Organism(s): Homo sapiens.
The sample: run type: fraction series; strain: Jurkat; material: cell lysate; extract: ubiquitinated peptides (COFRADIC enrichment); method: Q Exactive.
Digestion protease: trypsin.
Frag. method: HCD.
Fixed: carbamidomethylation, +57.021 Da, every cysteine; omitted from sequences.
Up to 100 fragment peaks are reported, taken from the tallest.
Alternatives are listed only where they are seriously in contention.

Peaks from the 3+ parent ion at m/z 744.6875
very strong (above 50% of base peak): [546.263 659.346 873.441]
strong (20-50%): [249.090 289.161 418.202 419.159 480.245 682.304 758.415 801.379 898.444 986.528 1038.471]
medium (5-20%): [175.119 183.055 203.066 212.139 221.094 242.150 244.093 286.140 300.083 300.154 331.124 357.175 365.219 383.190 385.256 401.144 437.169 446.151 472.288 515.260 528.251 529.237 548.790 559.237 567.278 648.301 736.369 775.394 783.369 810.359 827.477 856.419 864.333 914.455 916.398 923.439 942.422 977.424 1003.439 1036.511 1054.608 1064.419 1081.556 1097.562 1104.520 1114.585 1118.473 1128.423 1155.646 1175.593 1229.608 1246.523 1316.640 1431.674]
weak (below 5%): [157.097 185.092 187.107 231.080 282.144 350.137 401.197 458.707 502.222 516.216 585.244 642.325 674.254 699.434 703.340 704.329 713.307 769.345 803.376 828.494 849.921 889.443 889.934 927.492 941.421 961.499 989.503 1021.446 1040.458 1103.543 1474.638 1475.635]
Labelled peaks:
y1 +R: 175.119
y2 +N: 289.161
y3 +E: 418.202
y4 +Q: 546.263
y5 +I: 659.346
y6 +V: 758.415
y7 +D: 873.441
y8 +L: 986.528
y9 +Q: 1114.585
y10 +D: 1229.608
y11 +S: 1316.640
y12 +D: 1431.674
y14²⁺ +PK[Acetyl]: 849.921
y15²⁺ +P: 898.444
b2 +M[Oxidation]T: 249.090
b3 +T: 350.137
b4 +S: 437.169
b7 +PPK[Acetyl]: 801.379
b7²⁺: 401.197
b8 +D: 916.398
b8²⁺: 458.707
b9 +S: 1003.439
b9²⁺: 502.222
b10 +D: 1118.473
b11 +Q: 1246.523
b13 +LD: 1474.638
y4-H2O: 528.251
y4-NH3: 529.237
y5-NH3: 642.325
y7-NH3: 856.419
y9-NH3: 1097.562
y9-H2O²⁺: 548.790
y15-H2O²⁺: 889.443
y15-NH3²⁺: 889.934
b2-CH4SO: 185.092
b2-H2O: 231.080
b3-CH4SO: 286.140
b4-H2O: 419.159
b5-H2O: 516.216
b6-CH4SO: 567.278
b7-H2O: 783.369
a2: 221.094
internal DS: 203.066
internal QL: 242.150
internal DQ: 244.093
internal SPP: 282.144
internal SDQ: 331.124
internal DQL: 357.175
internal PPK[Acetyl]: 365.219
internal PK[Acetyl]D: 383.190
internal DSDQ: 446.151
internal PPK[Acetyl]D: 480.245
internal PPK[Acetyl]DSD: 682.304
internal PK[Acetyl]DSDQ: 713.307
b13 13C: 1475.635
Top hit: M[Oxidation]TTSPPK[Acetyl]DSDQLDVIQENR [0.99]
Calculated mass: 2231.0376 Da; Mass error: +1.4 ppm; Explained intensity: 72%; Bonds covered: 16 of 18; Protein match: E3 ubiquitin-protein ligase UBR4 (UBR4, Q5T4S7); Order not shown by the fragments: M1-T2, P6-K7